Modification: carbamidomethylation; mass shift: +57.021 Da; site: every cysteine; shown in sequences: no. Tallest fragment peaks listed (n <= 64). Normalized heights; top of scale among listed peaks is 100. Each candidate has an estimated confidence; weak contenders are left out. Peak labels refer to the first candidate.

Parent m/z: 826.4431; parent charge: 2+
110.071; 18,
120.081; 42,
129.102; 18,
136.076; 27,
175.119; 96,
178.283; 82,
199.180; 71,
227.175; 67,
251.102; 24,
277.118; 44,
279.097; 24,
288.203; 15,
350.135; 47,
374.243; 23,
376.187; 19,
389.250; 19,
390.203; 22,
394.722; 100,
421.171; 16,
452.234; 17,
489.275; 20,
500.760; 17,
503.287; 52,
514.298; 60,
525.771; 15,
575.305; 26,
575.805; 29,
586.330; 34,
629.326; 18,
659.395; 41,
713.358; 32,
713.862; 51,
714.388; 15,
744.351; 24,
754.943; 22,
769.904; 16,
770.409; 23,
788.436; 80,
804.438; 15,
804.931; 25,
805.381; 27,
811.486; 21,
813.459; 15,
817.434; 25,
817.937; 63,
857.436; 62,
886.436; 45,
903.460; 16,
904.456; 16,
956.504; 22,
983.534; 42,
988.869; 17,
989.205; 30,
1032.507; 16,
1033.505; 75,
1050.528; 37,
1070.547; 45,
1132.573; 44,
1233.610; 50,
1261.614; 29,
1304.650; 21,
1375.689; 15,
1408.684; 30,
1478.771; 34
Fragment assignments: 175.119 y1, 389.250 y3, 659.395 y5, 788.436 y6, 394.722 y6++, 903.460 y7, 452.234 y7++, 1050.528 y8, 525.771 y8++, 575.305 y9++, 713.358 y11++, 769.904 y12++, 227.175 b2, 374.243 b3, 503.287 b4, 886.436 y7-NH3, 1033.505 y8-NH3, 1132.573 y9-NH3, 1261.614 y10-NH3, 1408.684 y11-NH3, 199.180 a2, 817.434 precursor-H2O++, 817.937 precursor-NH3++, 277.118 int FE, 376.187 int FEV, 390.203 int LFE, 120.081 immonium F, 575.805 y9++ iso1, 713.862 y11++ iso1, 770.409 y12++ iso1, 904.456 y7 iso1
Candidate peptides:
* LLFEVFDENRLTR | 99%
Elemental formula: C75H118N20O22
Theoretical neutral mass: 1650.8730 Da
Error: -0.8 ppm
Explained intensity: 58%
Backbone bonds with an ion: 10 of 12
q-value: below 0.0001
Neutral mass: 1650.872 Da
Order taken from the database: N9-R10, L11-T12

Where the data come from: Material from Homo sapiens was analysed. Experimental condition: strain: U2OS; material: cells; genotype: overexpression of TMEM55B-GFP; extract: GFP immunoprecipitation, gel bands. Protease used: trypsin. The instrument was Orbitrap Fusion Lumos, and the fragmentation method was HCD.